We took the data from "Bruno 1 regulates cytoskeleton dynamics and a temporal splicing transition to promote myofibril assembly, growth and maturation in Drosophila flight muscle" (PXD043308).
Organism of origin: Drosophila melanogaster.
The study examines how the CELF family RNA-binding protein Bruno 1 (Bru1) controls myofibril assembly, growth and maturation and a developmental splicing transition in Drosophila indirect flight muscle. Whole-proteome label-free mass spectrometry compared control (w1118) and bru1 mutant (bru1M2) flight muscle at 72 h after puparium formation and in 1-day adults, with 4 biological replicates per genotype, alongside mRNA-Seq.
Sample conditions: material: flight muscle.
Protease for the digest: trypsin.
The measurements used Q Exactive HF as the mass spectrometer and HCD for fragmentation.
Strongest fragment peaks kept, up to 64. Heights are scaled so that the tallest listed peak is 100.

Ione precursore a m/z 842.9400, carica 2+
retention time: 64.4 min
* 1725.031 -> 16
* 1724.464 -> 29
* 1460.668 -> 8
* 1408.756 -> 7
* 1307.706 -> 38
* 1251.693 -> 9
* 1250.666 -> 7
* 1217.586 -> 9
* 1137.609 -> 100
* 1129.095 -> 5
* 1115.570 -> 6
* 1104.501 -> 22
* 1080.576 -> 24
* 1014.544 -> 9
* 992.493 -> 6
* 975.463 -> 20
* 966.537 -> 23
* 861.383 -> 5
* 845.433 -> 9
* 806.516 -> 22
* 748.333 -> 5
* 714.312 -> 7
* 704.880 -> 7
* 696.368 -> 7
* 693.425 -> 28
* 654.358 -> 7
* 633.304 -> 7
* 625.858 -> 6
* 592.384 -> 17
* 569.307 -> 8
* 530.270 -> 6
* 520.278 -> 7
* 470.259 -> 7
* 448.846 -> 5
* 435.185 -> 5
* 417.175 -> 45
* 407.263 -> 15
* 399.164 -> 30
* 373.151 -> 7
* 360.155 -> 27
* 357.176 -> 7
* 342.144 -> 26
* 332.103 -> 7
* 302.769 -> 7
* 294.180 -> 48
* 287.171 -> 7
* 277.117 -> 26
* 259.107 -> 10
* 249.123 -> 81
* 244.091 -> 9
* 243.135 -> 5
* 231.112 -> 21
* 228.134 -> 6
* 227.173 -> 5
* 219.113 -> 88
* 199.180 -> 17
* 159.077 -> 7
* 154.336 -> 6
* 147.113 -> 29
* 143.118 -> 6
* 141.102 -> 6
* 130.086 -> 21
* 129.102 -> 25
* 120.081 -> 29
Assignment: EFTGLGNC[Carbamidomethyl]LTK[Carbamidomethyl]IFK
Match probability: 0.90
PTMs: carbamidomethylation on C8 and carbamidomethylation on K11
Matched intensity: 60%
Bonds covered: 12 of 13
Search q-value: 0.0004
Protein: ADP,ATP carrier protein (sesB, Q26365)
Organism: Drosophila melanogaster
Precursor neutral mass: 1683.865 Da
Residues the ladder does not order: E1-F2
Labelled peaks: 147.113: y1+; 294.180: y2+; 407.263: y3+; 592.384: y4+; 693.425: y5+; 806.516: y6+; 966.537: y7+; 1080.576: y8+; 1137.609: y9+; 569.307: y9++; 1307.706: y11+; 654.358: y11++; 1408.756: y12+; 704.880: y12++; 277.117: b2+; 435.185: b4+; 129.102: y1-H2O+; 130.086: y1-NH3+; 696.368: y12-NH3++; 259.107: b2-H2O+; 360.155: b3-H2O+; 417.175: b4-H2O+; 249.123: a2+; 159.077: int. TG; 228.134: int. GLG; 287.171: int. TK[Carbamidomethyl]; 332.103: int. GNC[Carbamidomethyl]; 120.081: imm F